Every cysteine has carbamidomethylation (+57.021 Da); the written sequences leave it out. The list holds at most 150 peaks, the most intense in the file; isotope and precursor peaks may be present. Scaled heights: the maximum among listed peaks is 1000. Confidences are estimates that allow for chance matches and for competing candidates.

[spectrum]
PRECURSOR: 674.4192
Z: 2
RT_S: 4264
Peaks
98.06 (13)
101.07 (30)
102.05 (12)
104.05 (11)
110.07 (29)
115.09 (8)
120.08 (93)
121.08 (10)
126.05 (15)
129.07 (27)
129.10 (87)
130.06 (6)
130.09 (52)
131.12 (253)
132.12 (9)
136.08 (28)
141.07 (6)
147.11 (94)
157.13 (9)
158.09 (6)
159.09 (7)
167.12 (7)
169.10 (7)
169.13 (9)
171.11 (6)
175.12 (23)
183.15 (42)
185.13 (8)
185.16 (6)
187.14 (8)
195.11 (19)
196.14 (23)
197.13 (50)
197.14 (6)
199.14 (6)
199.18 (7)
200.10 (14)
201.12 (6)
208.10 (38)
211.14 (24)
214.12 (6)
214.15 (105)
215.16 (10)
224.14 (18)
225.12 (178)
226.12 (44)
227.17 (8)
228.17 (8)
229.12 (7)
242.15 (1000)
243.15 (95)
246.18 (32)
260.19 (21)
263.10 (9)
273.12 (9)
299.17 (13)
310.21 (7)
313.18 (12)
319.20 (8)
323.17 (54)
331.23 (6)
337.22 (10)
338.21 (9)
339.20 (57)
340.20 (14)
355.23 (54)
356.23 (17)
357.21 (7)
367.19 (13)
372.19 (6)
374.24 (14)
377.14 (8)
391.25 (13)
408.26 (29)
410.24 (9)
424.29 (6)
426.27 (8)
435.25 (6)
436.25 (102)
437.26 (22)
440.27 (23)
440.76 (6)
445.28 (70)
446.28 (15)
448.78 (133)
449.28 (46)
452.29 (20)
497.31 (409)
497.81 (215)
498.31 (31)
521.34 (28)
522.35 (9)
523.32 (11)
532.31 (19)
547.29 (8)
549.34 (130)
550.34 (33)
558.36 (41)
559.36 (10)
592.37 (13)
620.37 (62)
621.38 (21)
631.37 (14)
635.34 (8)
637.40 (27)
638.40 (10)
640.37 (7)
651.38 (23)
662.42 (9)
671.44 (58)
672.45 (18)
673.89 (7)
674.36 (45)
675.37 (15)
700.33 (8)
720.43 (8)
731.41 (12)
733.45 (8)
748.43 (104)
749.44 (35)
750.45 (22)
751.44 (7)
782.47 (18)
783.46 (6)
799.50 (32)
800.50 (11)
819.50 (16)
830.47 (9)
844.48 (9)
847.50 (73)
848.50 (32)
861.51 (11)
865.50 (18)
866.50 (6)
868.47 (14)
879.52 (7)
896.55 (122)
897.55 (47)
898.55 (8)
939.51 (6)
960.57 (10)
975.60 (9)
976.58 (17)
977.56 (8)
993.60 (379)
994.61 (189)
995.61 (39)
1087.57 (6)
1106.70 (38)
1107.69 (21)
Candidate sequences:
  LQIPPQLIAQVK - 99%
Calculated mass: 1346.8286 Da
Error: -3.5 ppm
Share of listed intensity explained: 75%
Bond coverage: 10 of 11
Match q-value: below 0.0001
Protein match: Uncharacterized protein (NITMOv2_0848, A0A0K2G8J3)
Protein positions: 204-215
Protein's organism: Nitrospira moscoviensis
Marked peaks:
immonium Q 101.07
y1-H2O 129.10
y1-NH3 130.09
y1 147.11
int. IA-CO 157.13
int. PP-CO 167.12
int. IP-CO 183.15
int. IA 185.13
int. PP 195.11
int. LI-CO 199.18
int. AQ 200.10
int. IP 211.14
a2 214.15
a2 13C 215.16
b2-H2O 224.14
b2-NH3 225.12
int. PQ 226.12
int. LI 227.17
y2-H2O 228.17
b2 242.15
b2 13C 243.15
y2 246.18
int. AQV 299.17
int. IAQ 313.18
int. PPQ 323.17
b3-H2O 337.22
b3-NH3 338.21
int. QIP 339.20
b3 355.23
y3-H2O 356.23
y3-NH3 357.21
y3 374.24
a4 424.29
int. QLIA 426.27
b4-NH3 435.25
int. QIPP 436.25
int. QIPP 13C 437.26
y8-NH3(2+) 440.27
y8-NH3(2+) 13C 440.76
y4 445.28
y4 13C 446.28
y8(2+) 448.78
y8(2+) 13C 449.28
b4 452.29
y9(2+) 497.31
y9(2+) 13C 497.81
y9(2+) 13C2 498.31
a5 521.34
a5 13C 522.35
int. PQLIA 523.32
b5-NH3 532.31
b5 549.34
b5 13C 550.34
y5 558.36
y5 13C 559.36
int. PPQLIA 620.37
int. PPQLIA 13C 621.38
int. PQLIAQ 651.38
y6 671.44
y6 13C 672.45
y7-NH3 782.47
y7 799.50
y8-NH3 879.52
y8 896.55
y8 13C 897.55
y9-NH3 976.58
y9 993.60
y9 13C 994.61
y9 13C2 995.61
y10 1106.70
y10 13C 1107.69

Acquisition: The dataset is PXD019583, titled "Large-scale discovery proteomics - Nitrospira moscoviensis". Derived from Nitrospira moscoviensis. Recorded for this sample: run type: fraction series; strain: M-1; genome: NZ_CP011801.1; material: cells; medium: NOB mineral salts medium with nitrite; setting: membrane bioreactor, steady state; extract: soluble protein fraction, high pH reversed-phase fractionated; fraction: high pH fraction 6. Enzyme: trypsin. The data come from Q Exactive.